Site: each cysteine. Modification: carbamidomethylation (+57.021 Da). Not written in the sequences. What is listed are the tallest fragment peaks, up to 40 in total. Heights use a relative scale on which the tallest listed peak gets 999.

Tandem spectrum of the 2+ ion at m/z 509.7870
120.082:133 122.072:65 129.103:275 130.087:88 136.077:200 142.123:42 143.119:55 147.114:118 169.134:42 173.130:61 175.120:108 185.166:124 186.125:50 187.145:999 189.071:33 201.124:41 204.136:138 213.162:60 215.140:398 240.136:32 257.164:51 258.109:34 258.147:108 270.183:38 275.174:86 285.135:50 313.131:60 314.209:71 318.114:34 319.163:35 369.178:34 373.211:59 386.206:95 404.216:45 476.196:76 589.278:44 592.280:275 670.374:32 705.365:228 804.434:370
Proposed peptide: TIVLGMEQK
Chance of being right: 99%
PTMs: none
Bonds covered: 6 of 8
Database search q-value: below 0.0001
Order not shown by the fragments: T1-I2, G5-M6
Assignments:
mz,ion
129.10,y(1)-H2O
130.09,y(1)-NH3
147.11,y(1)
185.17,internal IV-CO
187.15,a(2)
189.07,internal GM
213.16,internal IV
215.14,b(2)
257.16,y(2)-H2O
258.11,internal EQ
258.15,y(2)-NH3
270.18,internal VLG
275.17,y(2)
314.21,b(3)
318.11,internal GME
386.21,y(3)-H2O
404.22,y(3)
592.28,y(5)
705.37,y(6)
804.43,y(7)

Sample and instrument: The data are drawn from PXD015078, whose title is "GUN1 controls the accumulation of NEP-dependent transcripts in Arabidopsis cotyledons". Sampled organism(s): Arabidopsis thaliana. Recorded for this sample: strain: Col-0; genotype: wild type; material: seedlings (cotyledons); treatment: lincomycin; time: 6 days after sowing; extract: soluble protein fraction. Peptides were generated by digestion with trypsin. The instrument used was Q Exactive.